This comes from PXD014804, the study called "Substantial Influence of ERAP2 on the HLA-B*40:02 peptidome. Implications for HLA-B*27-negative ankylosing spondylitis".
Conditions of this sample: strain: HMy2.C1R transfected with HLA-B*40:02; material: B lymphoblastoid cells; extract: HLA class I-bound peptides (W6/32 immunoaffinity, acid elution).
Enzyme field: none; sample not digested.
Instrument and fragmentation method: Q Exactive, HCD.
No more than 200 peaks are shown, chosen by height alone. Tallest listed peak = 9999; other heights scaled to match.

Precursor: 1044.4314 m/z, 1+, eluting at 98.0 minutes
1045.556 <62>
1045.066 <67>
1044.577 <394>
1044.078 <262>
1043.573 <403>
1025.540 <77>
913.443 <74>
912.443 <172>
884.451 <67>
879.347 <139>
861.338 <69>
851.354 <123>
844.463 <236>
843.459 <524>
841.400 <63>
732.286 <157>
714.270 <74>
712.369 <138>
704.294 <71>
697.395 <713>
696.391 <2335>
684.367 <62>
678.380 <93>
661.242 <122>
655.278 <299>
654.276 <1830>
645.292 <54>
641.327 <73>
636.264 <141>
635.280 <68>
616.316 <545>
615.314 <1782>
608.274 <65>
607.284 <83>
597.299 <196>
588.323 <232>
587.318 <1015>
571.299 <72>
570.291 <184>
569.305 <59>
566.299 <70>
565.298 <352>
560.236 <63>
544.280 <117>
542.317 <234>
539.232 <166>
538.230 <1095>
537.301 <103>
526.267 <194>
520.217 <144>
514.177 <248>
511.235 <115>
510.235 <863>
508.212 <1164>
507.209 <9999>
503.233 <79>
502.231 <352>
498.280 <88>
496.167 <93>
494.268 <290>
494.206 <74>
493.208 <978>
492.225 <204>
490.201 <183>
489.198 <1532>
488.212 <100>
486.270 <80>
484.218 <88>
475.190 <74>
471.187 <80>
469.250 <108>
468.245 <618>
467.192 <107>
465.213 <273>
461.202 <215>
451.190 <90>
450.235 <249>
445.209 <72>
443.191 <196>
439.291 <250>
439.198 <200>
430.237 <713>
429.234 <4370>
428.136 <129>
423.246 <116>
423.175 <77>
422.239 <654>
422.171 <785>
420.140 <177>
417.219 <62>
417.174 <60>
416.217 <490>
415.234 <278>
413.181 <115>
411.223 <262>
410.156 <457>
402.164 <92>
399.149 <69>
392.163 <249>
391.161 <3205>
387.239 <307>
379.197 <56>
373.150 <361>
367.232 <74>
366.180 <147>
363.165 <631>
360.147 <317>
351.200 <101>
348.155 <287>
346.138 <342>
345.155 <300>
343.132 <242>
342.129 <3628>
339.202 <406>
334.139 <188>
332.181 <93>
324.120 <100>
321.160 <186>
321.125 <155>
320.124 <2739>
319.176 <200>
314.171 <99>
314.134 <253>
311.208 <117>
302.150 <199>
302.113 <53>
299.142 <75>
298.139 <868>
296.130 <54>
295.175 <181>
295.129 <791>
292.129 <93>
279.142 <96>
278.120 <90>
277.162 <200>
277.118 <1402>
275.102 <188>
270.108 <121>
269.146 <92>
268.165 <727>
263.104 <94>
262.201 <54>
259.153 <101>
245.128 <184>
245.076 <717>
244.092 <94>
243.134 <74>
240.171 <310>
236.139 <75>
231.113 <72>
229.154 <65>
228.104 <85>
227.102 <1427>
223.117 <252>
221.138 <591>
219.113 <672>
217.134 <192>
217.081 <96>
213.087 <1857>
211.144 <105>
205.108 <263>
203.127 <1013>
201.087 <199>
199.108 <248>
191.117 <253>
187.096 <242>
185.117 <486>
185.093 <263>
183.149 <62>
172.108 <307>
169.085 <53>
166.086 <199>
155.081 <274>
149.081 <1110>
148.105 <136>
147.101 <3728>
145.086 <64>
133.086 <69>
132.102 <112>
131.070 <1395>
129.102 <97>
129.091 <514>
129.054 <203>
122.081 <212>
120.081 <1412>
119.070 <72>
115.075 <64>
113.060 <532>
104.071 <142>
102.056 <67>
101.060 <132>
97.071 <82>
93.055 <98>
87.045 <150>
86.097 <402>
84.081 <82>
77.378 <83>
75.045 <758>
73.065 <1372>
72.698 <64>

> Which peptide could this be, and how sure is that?
- GDFAFPDEF (confidence 0.99)

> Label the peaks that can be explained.
immonium E (102.056) | immonium F (120.081) | y1 (166.086) | y2-H2O (277.118) | y2-H2O isotope (278.120) | a3 (292.129) | y2 (295.129) | y2 isotope (296.130) | b3 (320.124) | b3 isotope (321.125) | int PDE-H2O (324.120) | int DFA (334.139) | int PDE (342.129) | int PDE isotope (343.132) | a4 (363.165) | int FAF (366.180) | b4-H2O (373.150) | b4 (391.161) | b4 isotope (392.163) | y3 (410.156) | y4-H2O (489.198) | y4-H2O isotope (490.201) | y4 (507.209) | y4 isotope (508.212) | a5 (510.235) | a5 isotope (511.235) | b5-H2O (520.217) | b5 (538.230) | b5 isotope (539.232) | a6 (607.284) | b6 (635.280) | y5-H2O (636.264) | y5 (654.276) | y5 isotope (655.278) | a8 (851.354) | b8-H2O (861.338) | b8 (879.347)
Likely interfering peptide: AEFPGLPEAL/1 at m/z 1043.54, with y1 (132.102) | b2 (201.087) | y3 (332.181) | b3 (348.155) | y4 (429.234) | b4 (445.209) | b5 (502.231) | y5 (542.317) | b6 (615.314) | y7 (696.391) | b7 (712.369) | y8 (843.459) | b9 (912.443)